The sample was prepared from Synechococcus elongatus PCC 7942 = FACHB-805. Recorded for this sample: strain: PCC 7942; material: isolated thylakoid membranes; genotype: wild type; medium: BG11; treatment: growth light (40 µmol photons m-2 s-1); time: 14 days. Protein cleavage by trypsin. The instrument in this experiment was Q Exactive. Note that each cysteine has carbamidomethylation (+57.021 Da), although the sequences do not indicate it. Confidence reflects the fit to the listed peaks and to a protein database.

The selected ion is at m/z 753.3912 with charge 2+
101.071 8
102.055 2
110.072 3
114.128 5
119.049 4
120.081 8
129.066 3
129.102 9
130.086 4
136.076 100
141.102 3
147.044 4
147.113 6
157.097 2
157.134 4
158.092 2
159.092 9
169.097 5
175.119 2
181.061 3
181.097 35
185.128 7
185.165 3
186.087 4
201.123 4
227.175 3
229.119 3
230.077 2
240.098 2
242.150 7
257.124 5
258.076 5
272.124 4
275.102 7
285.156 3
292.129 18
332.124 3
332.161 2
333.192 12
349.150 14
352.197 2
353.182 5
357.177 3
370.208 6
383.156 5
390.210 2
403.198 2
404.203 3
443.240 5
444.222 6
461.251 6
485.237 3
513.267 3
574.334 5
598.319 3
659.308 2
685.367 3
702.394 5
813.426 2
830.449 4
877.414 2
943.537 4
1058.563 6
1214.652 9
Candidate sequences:
- YQGVDLQQLQWK (very strong)
Mods: none
Calculated mass: 1504.7674 Da
Bond coverage: 10 of 11
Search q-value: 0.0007
Protein: Uncharacterized protein (Synpcc7942_0652, Q31QI5)
Protein's organism: Synechococcus elongatus
Labelled peaks:
136.076: Imm-Y
292.129: b2
349.150: b3
333.192: y2
129.102: y1-H2O
159.092: Imm-W
1214.652: y10
101.071: Imm-Q
275.102: b2-NH3
242.150: internal LQ
1058.563: y8
147.113: y1
444.222: y3-NH3
461.251: y3
370.208: internal LQQ
574.334: y4
702.394: y5
443.240: y3-H2O
257.124: internal QQ
186.087: internal QG
943.537: y7
272.124: internal GVD
130.086: y1-NH3
201.123: internal DL-CO
830.449: y6
229.119: internal DL
357.177: internal DLQ
485.237: internal DLQQ
685.367: y5-NH3
332.124: b3-NH3
285.156: internal QGV
813.426: y6-NH3
659.308: b6-NH3
157.097: internal GV
158.092: internal QG-CO